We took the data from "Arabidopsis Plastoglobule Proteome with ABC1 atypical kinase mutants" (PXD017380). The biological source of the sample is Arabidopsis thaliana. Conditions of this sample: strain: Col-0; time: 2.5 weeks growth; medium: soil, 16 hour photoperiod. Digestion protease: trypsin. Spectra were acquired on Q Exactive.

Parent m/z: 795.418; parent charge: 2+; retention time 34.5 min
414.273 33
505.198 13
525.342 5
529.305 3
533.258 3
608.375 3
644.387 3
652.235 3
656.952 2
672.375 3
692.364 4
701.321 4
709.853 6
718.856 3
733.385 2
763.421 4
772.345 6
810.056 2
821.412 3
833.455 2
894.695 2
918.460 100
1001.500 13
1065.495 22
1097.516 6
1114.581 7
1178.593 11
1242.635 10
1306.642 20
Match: ALVGALM[Oxidation]PEYDPVAK
Confidence in the match: near certain, 99%
Explained intensity: 88% | Bond coverage: 8 of 14 | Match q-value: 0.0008 | Observed mass: 1588.821 Da | Peptide ends: one end was not made by the enzyme
Labelled peaks:
m/z 918.460: y8
m/z 414.273: y4
m/z 1065.495: y9
m/z 1306.642: y12
m/z 1001.500: y9-CH4SO
m/z 505.198: internal PEYD
m/z 1178.593: y10
m/z 1242.635: y12-CH4SO
m/z 1114.581: y10-CH4SO
m/z 525.342: b6
m/z 763.421: precursor-CH4SO++
m/z 692.364: y6
m/z 701.321: internal PEYDPV
m/z 529.305: y5
m/z 608.375: b7-CH4SO
m/z 821.412: y7
m/z 672.375: b7
m/z 533.258: y9++
m/z 644.387: a7